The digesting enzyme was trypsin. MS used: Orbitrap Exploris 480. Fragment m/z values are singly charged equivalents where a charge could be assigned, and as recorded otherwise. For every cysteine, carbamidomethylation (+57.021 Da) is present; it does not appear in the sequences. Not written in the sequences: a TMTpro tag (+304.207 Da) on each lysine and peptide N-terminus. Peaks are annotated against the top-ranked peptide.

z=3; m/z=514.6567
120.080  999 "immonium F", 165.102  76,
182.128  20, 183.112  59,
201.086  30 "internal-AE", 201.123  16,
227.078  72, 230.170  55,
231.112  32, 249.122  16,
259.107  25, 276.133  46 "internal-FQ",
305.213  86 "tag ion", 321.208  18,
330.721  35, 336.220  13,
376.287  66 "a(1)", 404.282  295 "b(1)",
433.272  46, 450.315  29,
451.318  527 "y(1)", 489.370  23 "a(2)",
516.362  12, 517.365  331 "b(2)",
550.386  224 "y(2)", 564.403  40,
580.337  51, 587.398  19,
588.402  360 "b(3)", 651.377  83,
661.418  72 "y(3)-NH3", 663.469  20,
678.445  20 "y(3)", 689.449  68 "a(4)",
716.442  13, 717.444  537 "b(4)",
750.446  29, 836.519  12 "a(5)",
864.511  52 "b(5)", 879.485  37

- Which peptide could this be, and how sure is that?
  VIAEFQVK
Certainty: 99%

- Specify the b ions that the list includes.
  b1, b2, b3, b4 and b5.

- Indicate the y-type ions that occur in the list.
  y1, y2 and y3.

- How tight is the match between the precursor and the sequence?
  Error +0.6 ppm vs. calculated m/z 514.6564.

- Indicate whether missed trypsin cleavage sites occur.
  No, none.